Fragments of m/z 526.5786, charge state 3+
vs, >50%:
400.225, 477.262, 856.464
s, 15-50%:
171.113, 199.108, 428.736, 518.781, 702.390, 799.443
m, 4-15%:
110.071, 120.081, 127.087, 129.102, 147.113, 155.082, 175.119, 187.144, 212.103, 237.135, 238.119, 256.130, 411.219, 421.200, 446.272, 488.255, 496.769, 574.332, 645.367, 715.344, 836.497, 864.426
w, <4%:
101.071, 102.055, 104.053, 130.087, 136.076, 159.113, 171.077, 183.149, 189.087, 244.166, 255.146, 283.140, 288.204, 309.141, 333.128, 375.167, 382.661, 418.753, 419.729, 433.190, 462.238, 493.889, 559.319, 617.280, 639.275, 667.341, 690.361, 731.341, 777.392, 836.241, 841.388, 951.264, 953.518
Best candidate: VHDAGHM[Oxidation]VPMDQPK
Estimated probability: 0.85
Other candidates: none in contention
PTMs: oxidation on M7
Elemental formula: C66H104N20O21S2
Calculated monoisotopic mass: 1576.7126 Da
Precursor error: +0.8 ppm
Intensity explained: 9%
Bonds covered: 7 of 13
Measured neutral mass: 1576.714 Da
Ions assigned:
mz,ion
147.11,y1
244.17,y2
715.34,y6
237.14,b2
212.10,b4++
617.28,b6
309.14,b6++
382.66,b7++
129.10,y1-H2O
130.09,y1-NH3
101.07,immonium Q
104.05,immonium M
110.07,immonium H

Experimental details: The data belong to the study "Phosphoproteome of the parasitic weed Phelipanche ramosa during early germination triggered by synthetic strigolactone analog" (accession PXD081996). The study examines protein phosphorylation changes in conditioned seeds of the root parasitic weed branched broomrape during early germination induced by the synthetic strigolactone analog rac-GR24. Conditioned seeds were treated with GR24 or water for 30 min and 6 h, and peptides before and after phosphopeptide enrichment were profiled. Only one run is deposited here. Sample details: organism: Phelipanche ramosa; material: seeds. Protein digestion was performed with trypsin. How were the spectra acquired? On Orbitrap Exploris 240, using HCD.